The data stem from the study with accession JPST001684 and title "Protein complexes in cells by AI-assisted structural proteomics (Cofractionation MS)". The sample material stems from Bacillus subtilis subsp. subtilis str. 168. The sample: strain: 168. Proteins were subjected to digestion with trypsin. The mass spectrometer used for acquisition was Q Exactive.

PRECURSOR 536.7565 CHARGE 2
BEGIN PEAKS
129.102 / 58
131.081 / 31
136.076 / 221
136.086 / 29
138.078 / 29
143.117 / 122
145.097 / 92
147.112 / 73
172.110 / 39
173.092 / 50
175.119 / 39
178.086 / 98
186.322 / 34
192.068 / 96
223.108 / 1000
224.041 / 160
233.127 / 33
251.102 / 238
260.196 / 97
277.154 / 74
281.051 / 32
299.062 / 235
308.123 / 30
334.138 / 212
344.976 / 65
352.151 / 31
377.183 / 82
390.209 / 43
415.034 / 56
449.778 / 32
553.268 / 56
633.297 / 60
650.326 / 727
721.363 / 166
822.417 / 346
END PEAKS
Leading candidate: SYTAPYNSR[Methyl] (prob. 0.75); alternatively something unlisted (prob. 0.25)
Observed mass: 1071.498 Da
Annotation:
BEGIN PEAKS
129.102 / 58 (none)
131.081 / 31 (none)
136.076 / 221 (immonium Y)
136.086 / 29 (none)
138.078 / 29 (none)
143.117 / 122 (none)
145.097 / 92 (internal-TA-CO)
147.112 / 73 (none)
172.110 / 39 (y(1)-NH3)
173.092 / 50 (internal-TA)
175.119 / 39 (none)
178.086 / 98 (none)
186.322 / 34 (none)
192.068 / 96 (none)
223.108 / 1000 (a(2))
224.041 / 160 (none)
233.127 / 33 (none)
251.102 / 238 (b(2))
260.196 / 97 (none)
277.154 / 74 (none)
281.051 / 32 (none)
299.062 / 235 (none)
308.123 / 30 (none)
334.138 / 212 (b(3)-H2O)
344.976 / 65 (none)
352.151 / 31 (b(3))
377.183 / 82 (none)
390.209 / 43 (y(3))
415.034 / 56 (none)
449.778 / 32 (none)
553.268 / 56 (y(4))
633.297 / 60 (y(5)-NH3)
650.326 / 727 (y(5))
721.363 / 166 (y(6))
822.417 / 346 (y(7))
END PEAKS